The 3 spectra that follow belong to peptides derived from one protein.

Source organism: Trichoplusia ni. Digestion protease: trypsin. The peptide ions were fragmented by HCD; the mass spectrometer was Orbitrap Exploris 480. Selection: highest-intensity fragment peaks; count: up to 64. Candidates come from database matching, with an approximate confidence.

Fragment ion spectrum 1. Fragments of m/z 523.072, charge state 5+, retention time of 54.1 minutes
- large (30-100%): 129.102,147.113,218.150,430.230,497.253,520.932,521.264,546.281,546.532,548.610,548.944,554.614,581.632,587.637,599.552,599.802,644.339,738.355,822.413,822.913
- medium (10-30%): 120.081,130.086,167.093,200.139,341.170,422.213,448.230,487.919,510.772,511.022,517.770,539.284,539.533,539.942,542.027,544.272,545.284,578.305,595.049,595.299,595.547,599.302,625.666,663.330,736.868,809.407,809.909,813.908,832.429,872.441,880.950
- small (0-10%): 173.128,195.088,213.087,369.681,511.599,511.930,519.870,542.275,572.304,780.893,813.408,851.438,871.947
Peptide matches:
1. MGDRGRLARASGNFATVIGHNPDAK | secure
Annotation: 218.150 = y2; 554.614 = b16+++; 521.264 = b15+++ 13C; 129.102 = y1-H2O; 520.932 = b15+++; 644.339 = b19+++; 147.113 = y1; 587.637 = b17+++; 822.413 = b24+++; 430.230 = y4; 738.355 = y7; 497.253 = b14+++; 130.086 = y1-NH3; 880.950 = b17++; 120.081 = immonium F; 544.272 = y5; 448.230 = b13+++; 341.170 = y6++; 517.770 = y10-NH3++; 200.139 = y2-H2O; 167.093 = y3++; 422.213 = IGHN internal; 872.441 = b17-NH3++; 736.868 = b14-NH3++; 780.893 = b15++; 851.438 = y8; 871.947 = b17-H2O++; 195.088 = GH internal; 213.087 = PD internal; 369.681 = y7++

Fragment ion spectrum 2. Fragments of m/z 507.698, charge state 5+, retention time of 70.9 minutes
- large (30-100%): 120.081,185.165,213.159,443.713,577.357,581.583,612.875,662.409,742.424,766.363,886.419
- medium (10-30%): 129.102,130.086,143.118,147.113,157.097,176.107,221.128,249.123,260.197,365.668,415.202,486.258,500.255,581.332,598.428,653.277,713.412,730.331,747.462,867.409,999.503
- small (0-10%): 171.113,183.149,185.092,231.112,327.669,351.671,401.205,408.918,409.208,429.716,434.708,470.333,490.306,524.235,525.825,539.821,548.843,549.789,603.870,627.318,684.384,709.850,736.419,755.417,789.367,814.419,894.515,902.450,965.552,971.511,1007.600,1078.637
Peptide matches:
1. VLPSSNRGMVGIVAGGGRIDKPILK | secure
Annotation: 612.875 = y12++; 185.165 = a2; 577.357 = y11++; 742.424 = y22+++; 662.409 = y13++; 213.159 = b2; 260.197 = y2; 147.113 = y1; 713.412 = y21+++; 129.102 = y1-H2O; 747.462 = y15++; 415.202 = SNRG internal; 157.097 = VG internal; 130.086 = y1-NH3; 143.118 = GI-CO internal; 598.428 = y5; 470.333 = y4; 549.789 = b11++; 548.843 = y10++; 171.113 = GI internal; 603.870 = y12-H2O++; 185.092 = PS internal; 408.918 = y12+++

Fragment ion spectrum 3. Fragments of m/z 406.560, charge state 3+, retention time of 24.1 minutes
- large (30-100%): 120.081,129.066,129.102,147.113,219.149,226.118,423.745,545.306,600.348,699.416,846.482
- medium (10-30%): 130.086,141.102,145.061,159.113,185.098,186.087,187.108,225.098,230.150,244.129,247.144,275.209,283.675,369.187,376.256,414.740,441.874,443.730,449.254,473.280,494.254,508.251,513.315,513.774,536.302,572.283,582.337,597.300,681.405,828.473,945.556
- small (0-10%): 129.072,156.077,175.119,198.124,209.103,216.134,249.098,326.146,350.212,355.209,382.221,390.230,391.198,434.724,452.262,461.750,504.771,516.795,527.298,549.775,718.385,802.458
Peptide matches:
1. GAGSVFVSHTKK | secure
Annotation: 129.066 = b2; 846.482 = y7; 600.348 = y5; 699.416 = y6; 226.118 = GSV-H2O internal; 129.102 = y1-H2O; 423.745 = y7++; 545.306 = y10++; 120.081 = immonium F; 219.149 = VF-CO internal; 147.113 = y1; 130.086 = y1-NH3; 159.113 = SV-CO internal; 244.129 = GSV internal; 376.256 = y3; 247.144 = VF internal; 513.315 = y4; 473.280 = y8++; 145.061 = GS internal; 828.473 = y7-H2O; 582.337 = y5-H2O; 536.302 = y10-H2O++; 945.556 = y8; 186.087 = b3; 187.108 = SV internal; 225.098 = SH internal; 275.209 = y2; 681.405 = y6-H2O; 414.740 = y7-H2O++; 230.150 = TK internal; 516.795 = y9++; 326.146 = SHT internal; 350.212 = y6++; 391.198 = GSVF internal

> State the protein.
Large ribosomal subunit protein uL2 (LOC113492691, A0A7E5VCT2).

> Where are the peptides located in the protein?
GAGSVFVSHTKK (11-22), MGDRGRLARASGNFATVIGHNPDAK (120-144), VLPSSNRGMVGIVAGGGRIDKPILK (157-181).

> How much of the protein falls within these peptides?
In residues: 62 of 257, or 24%.